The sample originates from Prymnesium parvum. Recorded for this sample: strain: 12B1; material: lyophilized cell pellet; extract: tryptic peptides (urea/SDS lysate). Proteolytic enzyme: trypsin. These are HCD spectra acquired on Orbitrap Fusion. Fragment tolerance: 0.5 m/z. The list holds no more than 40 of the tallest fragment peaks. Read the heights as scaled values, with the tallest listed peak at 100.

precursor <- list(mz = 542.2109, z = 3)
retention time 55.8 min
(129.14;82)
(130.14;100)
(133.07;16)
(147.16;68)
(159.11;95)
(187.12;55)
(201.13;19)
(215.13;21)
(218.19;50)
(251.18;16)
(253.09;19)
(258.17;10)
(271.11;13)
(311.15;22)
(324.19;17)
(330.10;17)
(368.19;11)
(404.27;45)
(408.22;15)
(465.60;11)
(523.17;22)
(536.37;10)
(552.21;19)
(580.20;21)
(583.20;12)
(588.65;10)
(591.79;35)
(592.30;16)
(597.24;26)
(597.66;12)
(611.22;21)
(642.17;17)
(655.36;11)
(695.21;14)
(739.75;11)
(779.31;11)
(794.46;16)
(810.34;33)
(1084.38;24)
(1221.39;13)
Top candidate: C[+39.9949]ADLHDDC[+57.0215]NHWAK
Reliability: likely, 75%
Next best: none found
Observed mass: 1623.611 Da
Fragment assignments:
(129.14;82) [y1-H2O]
(130.14;100) [y1-NH3]
(133.07;16) [?]
(147.16;68) [y1]
(159.11;95) [Imm-W]
(187.12;55) [a2]
(201.13;19) [y2-NH3]
(215.13;21) [b2]
(218.19;50) [y2]
(251.18;16) [?]
(253.09;19) [?]
(258.17;10) [?]
(271.11;13) [?]
(311.15;22) [y7^3]
(324.19;17) [?]
(330.10;17) [b3]
(368.19;11) [?]
(404.27;45) [y3]
(408.22;15) [y6^2]
(465.60;11) [?]
(523.17;22) [y8^2]
(536.37;10) [precursor-H2O^3]
(552.21;19) [a5]
(580.20;21) [b5]
(583.20;12) [?]
(588.65;10) [?]
(591.79;35) [y9^2]
(592.30;16) [?]
(597.24;26) [?]
(597.66;12) [?]
(611.22;21) [b10^2]
(642.17;17) [?]
(655.36;11) [y5]
(695.21;14) [b6]
(739.75;11) [b12^2]
(779.31;11) [?]
(794.46;16) [?]
(810.34;33) [b7]
(1084.38;24) [b9]
(1221.39;13) [b10]